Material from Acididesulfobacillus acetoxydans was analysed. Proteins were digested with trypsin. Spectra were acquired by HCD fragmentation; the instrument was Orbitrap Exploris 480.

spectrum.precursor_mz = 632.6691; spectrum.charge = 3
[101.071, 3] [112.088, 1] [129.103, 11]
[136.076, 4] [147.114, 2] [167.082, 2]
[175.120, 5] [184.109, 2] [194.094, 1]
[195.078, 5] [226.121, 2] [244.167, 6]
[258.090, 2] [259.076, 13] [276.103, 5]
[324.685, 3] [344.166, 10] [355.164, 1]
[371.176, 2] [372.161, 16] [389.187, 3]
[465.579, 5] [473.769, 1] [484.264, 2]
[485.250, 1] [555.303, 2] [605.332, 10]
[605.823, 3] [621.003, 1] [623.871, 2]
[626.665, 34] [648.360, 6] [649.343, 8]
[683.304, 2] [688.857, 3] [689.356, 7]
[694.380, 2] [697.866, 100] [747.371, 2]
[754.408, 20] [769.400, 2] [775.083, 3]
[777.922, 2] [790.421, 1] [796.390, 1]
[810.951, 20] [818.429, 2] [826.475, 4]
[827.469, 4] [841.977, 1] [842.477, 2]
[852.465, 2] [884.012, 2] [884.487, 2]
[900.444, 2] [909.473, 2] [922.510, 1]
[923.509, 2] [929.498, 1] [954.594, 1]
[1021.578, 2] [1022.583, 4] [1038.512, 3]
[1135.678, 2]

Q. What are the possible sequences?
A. QM[Oxidation]ILPSTYGQIPGYRR (prob. 99%)

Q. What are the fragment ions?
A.
  697.866 y12 2+
  626.665 parent-H2O 3+
  810.951 y14 2+
  754.408 y13 2+
  372.161 b3-NH3
  259.076 b2-NH3
  649.343 y11 2+
  689.356 y12-NH3 2+
  648.360 y5
  276.103 b2
  175.120 y1
  136.076 Imm-Y
  605.823 y10 2+
  688.857 y12-H2O 2+
  389.187 b3
  101.071 a1
  324.685 y5 2+
  769.400 b7-H2O
  258.090 b2-H2O
  371.176 b3-H2O
  484.264 b4-H2O
  555.303 y9 2+
  485.250 b4-NH3
  473.769 y8 2+
  929.498 y8-NH3
  112.088 Imm-R-NH3

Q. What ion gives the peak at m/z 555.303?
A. Peak at m/z 555.303, assigned y9 2+: the last 9 residues (YGQIPGYRR), charge 2+.

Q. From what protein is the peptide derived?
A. Uncharacterized protein (DEACI_1604, A0A8S0WXG5), residues 210 to 225.

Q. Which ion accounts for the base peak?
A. The peak at m/z 697.866 is y12 2+: the last 12 residues (PSTYGQIPGYRR), charge 2+.